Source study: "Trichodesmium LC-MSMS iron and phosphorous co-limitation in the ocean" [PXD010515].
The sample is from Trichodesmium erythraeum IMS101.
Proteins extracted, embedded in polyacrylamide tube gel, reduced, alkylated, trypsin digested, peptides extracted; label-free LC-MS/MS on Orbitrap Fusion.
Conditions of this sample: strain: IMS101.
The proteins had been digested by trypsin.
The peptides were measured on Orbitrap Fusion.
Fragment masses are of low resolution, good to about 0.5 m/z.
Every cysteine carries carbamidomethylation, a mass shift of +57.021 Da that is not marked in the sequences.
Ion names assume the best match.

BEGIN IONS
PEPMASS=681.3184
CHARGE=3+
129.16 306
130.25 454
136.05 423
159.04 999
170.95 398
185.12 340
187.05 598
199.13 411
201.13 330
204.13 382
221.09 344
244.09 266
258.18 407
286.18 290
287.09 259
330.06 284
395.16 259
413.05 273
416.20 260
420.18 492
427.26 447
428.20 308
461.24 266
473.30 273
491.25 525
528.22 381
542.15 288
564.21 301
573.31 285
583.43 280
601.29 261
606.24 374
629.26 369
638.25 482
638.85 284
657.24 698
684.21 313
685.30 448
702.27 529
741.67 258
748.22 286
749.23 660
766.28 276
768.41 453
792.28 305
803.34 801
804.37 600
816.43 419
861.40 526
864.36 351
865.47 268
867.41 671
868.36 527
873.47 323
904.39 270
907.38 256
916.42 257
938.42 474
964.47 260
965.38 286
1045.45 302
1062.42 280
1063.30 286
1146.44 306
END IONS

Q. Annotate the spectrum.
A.
657.24  b6
867.41  y8
861.40  b8
491.25  y5
420.18  y4
638.25  y6
199.13  b2
204.13  y2
528.22  b5
748.22  y7-18
638.85  b12(2+)
1062.42  b10
766.28  y7
473.30  y5-18
395.16  b4-18

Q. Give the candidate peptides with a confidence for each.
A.
1) TPTLDEFGSNLTQM[Oxidation]ASEGK, probability 0.98